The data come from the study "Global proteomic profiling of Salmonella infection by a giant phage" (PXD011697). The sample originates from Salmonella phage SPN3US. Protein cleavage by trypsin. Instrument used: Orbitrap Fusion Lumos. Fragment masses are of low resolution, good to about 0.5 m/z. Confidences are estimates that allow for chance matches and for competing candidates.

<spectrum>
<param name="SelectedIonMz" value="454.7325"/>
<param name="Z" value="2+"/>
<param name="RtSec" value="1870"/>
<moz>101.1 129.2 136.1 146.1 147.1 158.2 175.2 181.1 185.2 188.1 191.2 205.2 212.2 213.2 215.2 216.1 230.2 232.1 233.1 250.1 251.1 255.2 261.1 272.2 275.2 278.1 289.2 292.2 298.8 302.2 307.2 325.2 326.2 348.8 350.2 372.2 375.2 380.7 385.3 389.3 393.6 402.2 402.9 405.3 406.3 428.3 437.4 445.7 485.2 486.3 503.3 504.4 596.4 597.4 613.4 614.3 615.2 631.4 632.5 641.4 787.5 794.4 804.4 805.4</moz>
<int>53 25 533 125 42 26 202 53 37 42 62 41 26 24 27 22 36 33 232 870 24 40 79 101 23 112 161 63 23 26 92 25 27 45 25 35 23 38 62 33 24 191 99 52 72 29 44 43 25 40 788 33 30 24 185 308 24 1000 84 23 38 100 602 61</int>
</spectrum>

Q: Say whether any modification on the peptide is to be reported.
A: No, none.

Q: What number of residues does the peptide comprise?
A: The peptide has 7 residues.

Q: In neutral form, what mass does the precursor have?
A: It is 907.450 Da, since (m/z − 1.00728) × 2 gives that value.

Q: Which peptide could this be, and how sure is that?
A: NYQTLNR 0.99

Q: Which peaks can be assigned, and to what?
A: [(136.1, "immonium Y"), (158.2, "y1-NH3"), (175.2, "y1"), (250.1, "a2"), (261.1, "b2-NH3"), (272.2, "y2-NH3"), (278.1, "b2"), (289.2, "y2"), (307.2, "y5-H2O²⁺"), (385.3, "y3-NH3"), (402.2, "y3"), (406.3, "b3"), (486.3, "y4-NH3"), (503.3, "y4"), (504.4, "y4 13C"), (613.4, "y5-H2O"), (631.4, "y5"), (632.5, "y5 13C"), (794.4, "y6")]

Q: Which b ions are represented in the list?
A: b2 and b3.

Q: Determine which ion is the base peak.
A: Assignment for m/z 631.4: y5, i.e. the last 5 residues (QTLNR), charge 1+.